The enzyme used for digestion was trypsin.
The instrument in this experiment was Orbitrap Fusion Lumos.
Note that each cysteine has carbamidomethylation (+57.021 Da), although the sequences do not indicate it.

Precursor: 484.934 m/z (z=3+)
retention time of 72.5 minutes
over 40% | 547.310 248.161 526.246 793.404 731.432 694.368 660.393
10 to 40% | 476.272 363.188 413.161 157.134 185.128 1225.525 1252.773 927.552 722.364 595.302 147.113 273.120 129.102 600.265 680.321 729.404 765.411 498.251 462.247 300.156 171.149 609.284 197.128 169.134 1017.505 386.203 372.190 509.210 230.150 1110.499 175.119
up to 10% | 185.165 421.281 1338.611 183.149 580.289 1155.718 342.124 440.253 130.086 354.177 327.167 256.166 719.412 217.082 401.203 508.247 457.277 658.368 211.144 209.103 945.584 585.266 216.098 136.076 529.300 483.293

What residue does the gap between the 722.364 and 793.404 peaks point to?
They sit 71.040 apart, and that matches alanine (A) (residue mass 71.037).

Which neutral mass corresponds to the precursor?
1451.780 Da = 3 × (m/z − 1.00728).

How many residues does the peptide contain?
Number of residues: 14.

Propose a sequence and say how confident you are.
IGM[Oxidation]HAPVAIALDTK
Reliability: secure, 99%
Runners-up: none in contention

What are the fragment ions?
129.102 = y1-H2O+ | 130.086 = y1-NH3+ | 147.113 = y1+ | 157.134 = internal AI-CO | 169.134 = internal PV-CO | 185.128 = internal AI | 197.128 = internal PV | 209.103 = internal HA | 217.082 = internal DT | 230.150 = y2-H2O+ | 248.161 = y2+ | 256.166 = internal AIA | 300.156 = internal ALD | 342.124 = internal GM[Oxidation]H | 363.188 = y3+ | 401.203 = internal ALDT | 413.161 = internal GM[Oxidation]HA | 462.247 = b5-CH4SO+ | 476.272 = y4+ | 498.251 = a5+ | 526.246 = b5+ | 529.300 = y5-H2O+ | 547.310 = y5+ | 658.368 = b7-CH4SO+ | 660.393 = y6+ | 694.368 = a7+ | 722.364 = b7+ | 729.404 = b8-CH4SO+ | 731.432 = y7+ | 765.411 = a8+ | 793.404 = b8+ | 927.552 = y9+

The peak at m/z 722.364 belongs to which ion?
The ion b7+ gives the peak at m/z 722.364; it corresponds to the first 7 residues (IGMHAPV), charge 1+.